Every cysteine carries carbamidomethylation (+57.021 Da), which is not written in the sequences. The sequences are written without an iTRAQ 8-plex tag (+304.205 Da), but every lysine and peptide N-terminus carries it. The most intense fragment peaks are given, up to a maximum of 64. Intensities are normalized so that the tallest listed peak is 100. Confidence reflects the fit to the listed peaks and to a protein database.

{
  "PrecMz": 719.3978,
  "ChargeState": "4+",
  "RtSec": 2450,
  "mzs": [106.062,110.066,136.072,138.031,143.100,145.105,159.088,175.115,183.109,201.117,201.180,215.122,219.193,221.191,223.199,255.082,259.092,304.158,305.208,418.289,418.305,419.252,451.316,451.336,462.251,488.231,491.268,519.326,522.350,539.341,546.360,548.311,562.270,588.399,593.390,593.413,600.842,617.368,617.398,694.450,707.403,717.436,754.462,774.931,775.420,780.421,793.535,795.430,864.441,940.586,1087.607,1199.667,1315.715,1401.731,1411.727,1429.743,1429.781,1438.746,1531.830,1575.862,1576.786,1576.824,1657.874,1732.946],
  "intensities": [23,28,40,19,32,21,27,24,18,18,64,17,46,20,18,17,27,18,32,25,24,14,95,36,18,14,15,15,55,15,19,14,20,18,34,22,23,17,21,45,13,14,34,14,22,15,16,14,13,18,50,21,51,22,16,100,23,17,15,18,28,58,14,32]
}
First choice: IQAHFGELDNFVGFSDVTAAK
Estimated confidence: confident
Modified residues: only the fixed ones | Precursor mass error: +15.6 ppm | Share of listed intensity explained: 40% | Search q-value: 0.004 | Protein: Dienelactone hydrolase domain-containing protein (Ahy_B03g067178, A0A445A5Z7) | Species: Arachis hypogaea | Neutral mass: 2873.562 Da | Stretches of unproven order: F5-E7, G13-V17
Identified fragments:
* 418.289 = b1
* 451.316 = y1
* 522.350 = y2
* 546.360 = b2
* 593.390 = y3
* 600.842 = b8(2+)
* 617.398 = b3
* 694.450 = y4
* 754.462 = b4
* 780.421 = y12(2+)
* 1087.607 = b7
* 1199.667 = y9
* 1315.715 = b9
* 1411.727 = b10-H2O
* 1429.743 = b10
* 1576.824 = b11
* 1657.874 = b12-H2O

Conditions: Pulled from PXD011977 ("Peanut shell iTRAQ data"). Species sampled: Arachis hypogaea. Experimental condition: run type: fraction series; material: shell; extract: high-pH reversed-phase peptide fraction; itraq channels: mixed treatment conditions. Digestion: trypsin. Spectrometer: TripleTOF 5600.